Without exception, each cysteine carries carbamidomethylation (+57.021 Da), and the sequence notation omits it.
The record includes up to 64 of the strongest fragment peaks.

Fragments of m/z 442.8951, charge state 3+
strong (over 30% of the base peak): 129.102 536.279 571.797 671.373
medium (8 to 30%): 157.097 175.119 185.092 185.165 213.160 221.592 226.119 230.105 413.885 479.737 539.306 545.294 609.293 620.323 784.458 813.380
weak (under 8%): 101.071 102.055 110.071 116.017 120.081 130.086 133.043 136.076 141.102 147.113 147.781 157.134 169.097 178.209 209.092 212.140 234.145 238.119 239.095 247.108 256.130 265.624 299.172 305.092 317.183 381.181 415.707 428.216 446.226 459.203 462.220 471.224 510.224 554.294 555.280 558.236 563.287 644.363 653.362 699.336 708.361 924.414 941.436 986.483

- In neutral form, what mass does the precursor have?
  Applying (m/z − 1.00728) × 3 yields 1325.663 Da.

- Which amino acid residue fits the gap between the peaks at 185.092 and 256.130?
  The match is alanine (A): gap 71.038, residue mass 71.037.

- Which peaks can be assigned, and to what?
  m/z 101.071: Q immonium
m/z 133.043: C(cam) immonium
m/z 141.102: int PA-28
m/z 157.097: a2
m/z 169.097: int PA
m/z 175.119: y1
m/z 185.092: b2
m/z 226.119: int PQ
m/z 238.119: b3-18
m/z 256.130: b3
m/z 413.885: y10^3+
m/z 415.707: y6^2+
m/z 471.224: y7-17^2+
m/z 479.737: y7^2+
m/z 536.279: y8^2+
m/z 539.306: y4-17
m/z 563.287: y9-17^2+
m/z 571.797: y9^2+
m/z 620.323: y10^2+
m/z 699.336: y5-17
m/z 813.380: y6-17
m/z 941.436: y7-17

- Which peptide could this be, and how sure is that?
  1) SPALQNCPQRR (prob. 0.99)